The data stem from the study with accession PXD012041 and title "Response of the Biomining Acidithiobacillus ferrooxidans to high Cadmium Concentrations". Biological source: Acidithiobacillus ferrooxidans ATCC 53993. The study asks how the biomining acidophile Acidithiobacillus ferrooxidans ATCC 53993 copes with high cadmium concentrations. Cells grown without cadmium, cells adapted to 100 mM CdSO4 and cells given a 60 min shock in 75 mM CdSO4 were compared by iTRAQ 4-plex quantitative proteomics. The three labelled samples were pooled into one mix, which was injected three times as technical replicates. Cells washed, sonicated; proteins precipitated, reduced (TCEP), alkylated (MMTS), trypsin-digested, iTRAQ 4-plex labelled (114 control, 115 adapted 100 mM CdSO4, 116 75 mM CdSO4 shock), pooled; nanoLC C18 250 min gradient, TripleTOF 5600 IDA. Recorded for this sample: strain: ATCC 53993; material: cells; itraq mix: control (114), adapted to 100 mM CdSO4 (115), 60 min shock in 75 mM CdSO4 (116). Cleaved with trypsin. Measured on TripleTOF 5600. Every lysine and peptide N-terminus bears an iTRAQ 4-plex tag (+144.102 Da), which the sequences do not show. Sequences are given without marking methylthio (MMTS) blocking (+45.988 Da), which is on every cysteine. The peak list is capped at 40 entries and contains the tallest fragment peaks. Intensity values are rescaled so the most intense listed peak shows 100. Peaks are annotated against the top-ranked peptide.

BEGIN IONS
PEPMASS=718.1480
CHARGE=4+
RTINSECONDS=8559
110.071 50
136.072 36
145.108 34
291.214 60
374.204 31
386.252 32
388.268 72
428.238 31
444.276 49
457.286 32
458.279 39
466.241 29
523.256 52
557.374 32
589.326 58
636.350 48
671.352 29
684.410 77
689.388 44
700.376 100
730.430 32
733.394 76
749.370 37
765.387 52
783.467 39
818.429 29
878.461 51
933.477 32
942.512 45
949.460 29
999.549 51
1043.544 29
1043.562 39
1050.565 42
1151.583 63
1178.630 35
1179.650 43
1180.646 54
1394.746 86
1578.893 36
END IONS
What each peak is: 466.241 -> y3, 523.256 -> y4, 636.350 -> y5, 765.387 -> y6, 878.461 -> y7, 1050.565 -> y9, 1178.630 -> y10, 458.279 -> b3, 1180.646 -> b8, 1394.746 -> b10, 733.394 -> b11^2, 1578.893 -> b12, 457.286 -> internal KPS, 110.071 -> imm. H, 145.108 -> whole tag
Possible identities:
  AIEKPSEHVDAILQTALEIGYQR [firm, 99%]
Elemental formula: C122[13C]6H209N33[15N]2O39 | Monoisotopic mass: 2868.5589 Da | From protein: Probable inorganic carbon transporter subunit DabA (dabA, B5ERS0) | Precursor neutral mass: 2868.563 Da